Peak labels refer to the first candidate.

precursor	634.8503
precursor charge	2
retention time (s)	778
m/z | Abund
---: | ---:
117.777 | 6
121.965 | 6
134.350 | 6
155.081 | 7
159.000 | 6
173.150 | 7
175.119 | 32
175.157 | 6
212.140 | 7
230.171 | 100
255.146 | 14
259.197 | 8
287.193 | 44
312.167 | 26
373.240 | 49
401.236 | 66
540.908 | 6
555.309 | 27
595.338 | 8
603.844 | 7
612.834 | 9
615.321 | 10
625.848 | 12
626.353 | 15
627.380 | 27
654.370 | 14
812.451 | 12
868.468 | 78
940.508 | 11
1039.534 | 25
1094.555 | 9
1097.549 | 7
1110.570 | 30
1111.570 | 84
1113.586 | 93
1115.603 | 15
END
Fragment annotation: [(175.119, "y1"), (615.321, "y6"), (868.468, "y9"), (287.193, "b1"), (401.236, "b2"), (555.309, "b4"), (812.451, "b7"), (940.508, "b8"), (255.146, "y2-NH3"), (312.167, "y3-NH3"), (259.197, "a1"), (373.240, "a2"), (625.848, "precursor-H2O^2"), (155.081, "int. PG"), (230.171, "cleaved tag"), (626.353, "precursor-H2O^2+i")]
Proposed peptide: (+229.16)-GNPGVGTQGPR
Assignment confidence: 99%
Chemical formula: C50[13C]4H90N17[15N]O17
Theoretical neutral mass: 1267.6836 Da
Protein match: Collagen alpha-1(XIV) chain (COL14A1, Q05707)
Position in protein: 1702-1712
Order not shown by the fragments: P3-G4, G6-T7, G9-P10

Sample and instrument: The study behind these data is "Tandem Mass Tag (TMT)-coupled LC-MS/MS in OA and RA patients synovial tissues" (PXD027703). Sample organism: Homo sapiens. Experimental condition: run type: fraction series; material: synovial tissue; mixed groups: rheumatoid arthritis pools and osteoarthritis pools; extract: high pH reversed-phase peptide fraction. Digest: trypsin. Setup: Q Exactive, HCD.